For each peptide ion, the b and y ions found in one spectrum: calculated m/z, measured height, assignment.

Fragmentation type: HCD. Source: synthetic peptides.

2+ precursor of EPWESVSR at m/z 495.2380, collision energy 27
175.119[6] y1
227.103[1] b2
262.151[31] y2
361.219[20] y3
382.190[23] y6++
430.717[17] y7++
448.251[100] y4
577.294[57] y5
763.373[49] y6

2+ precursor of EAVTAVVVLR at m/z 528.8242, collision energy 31
175.119[21] y1
201.087[53] b2
288.203[11] y2
293.208[2] y5++
300.155[11] b3
379.250[4] y7++
387.271[22] y3
401.203[4] b4
472.240[4] b5
486.340[64] y4
585.408[76] y5
656.445[63] y6
670.377[2] b7
757.493[100] y7
856.561[23] y8
927.599[3] y9

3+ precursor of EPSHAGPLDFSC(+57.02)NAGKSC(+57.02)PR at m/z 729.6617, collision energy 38
175.119[27] y1
227.103[4] b2
272.172[31] y2
352.679[10] y6++
388.198[16] y7++
432.202[28] y3
445.219[3] y8++
451.194[5] b4
519.234[86] y4
522.231[4] b5
525.234[5] y9++
568.750[10] y10++
642.285[12] y11++
647.329[23] y5
699.798[3] y12++
704.351[100] y6
775.388[65] y7
789.389[4] b8
804.867[4] y14++
833.377[5] y15++
889.431[56] y8
904.416[16] b9
1049.462[37] y9
1051.484[4] b10
1136.494[34] y10
1283.562[19] y11
1398.589[11] y12

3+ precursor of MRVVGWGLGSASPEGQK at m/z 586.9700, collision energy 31
147.113[6] y1
279.648[10] y5++
288.149[1] b2
323.164[6] y6++
332.193[15] y3
365.197[3] b6++
387.217[1] b3
393.708[10] b7++
450.250[2] b8++
461.235[3] y4
478.760[4] b9++
486.286[7] b4
522.276[1] b10++
543.307[10] b5
558.288[57] y5
645.320[42] y6
716.357[33] y7
729.386[15] b6
786.408[100] b7
803.389[21] y8
860.411[63] y9
899.492[18] b8
956.513[11] b9
973.495[3] y10
1030.516[3] y11
1043.546[2] b10

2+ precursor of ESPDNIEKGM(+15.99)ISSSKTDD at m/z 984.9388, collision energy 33
217.082[37] b2
249.072[8] y2
350.119[21] y3
478.214[78] y4
543.205[27] b5
565.246[62] y5
652.278[52] y6
656.289[31] b6
739.310[77] y7
770.862[29] y14++
785.331[9] b7
810.383[31] b15++
852.395[38] y8
860.907[12] b16++
876.901[100] y16++
918.420[22] b17++
920.417[18] y17++
970.448[11] b9
999.430[9] y9
1056.451[52] y10
1117.483[16] b10
1184.546[29] y11
1230.567[12] b11
1313.589[41] y12
1426.673[14] y13
1540.716[10] y14
1655.743[8] y15

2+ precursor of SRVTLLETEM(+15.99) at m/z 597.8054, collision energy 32
166.053[100] y1
244.140[4] b2
295.096[13] y2
343.209[3] b3
396.144[12] y3
444.257[8] b4
450.761[1] b8++
525.186[2] y4
557.341[25] b5
638.270[2] y5
670.425[44] b6
799.467[57] b7
900.515[19] b8
1029.557[36] b9

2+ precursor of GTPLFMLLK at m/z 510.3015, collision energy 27
147.113[2] y1
159.076[6] b2
260.197[1] y2
431.267[100] y7++
504.321[2] y4
651.390[13] y5
764.474[5] y6
861.527[15] y7

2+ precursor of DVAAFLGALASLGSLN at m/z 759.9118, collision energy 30
133.061[44] y1
215.103[58] b2
246.145[33] y2
286.140[100] b3
333.177[4] y3
357.177[94] b4
390.198[16] y4
503.282[18] y5
504.245[49] b5
590.314[20] y6
617.329[32] b6
661.352[14] y7
674.351[19] b7
745.388[54] b8
774.436[10] y8
858.472[31] b9
902.494[6] y10
929.509[20] b10
1015.578[4] y11
1016.541[10] b11
1186.647[3] b13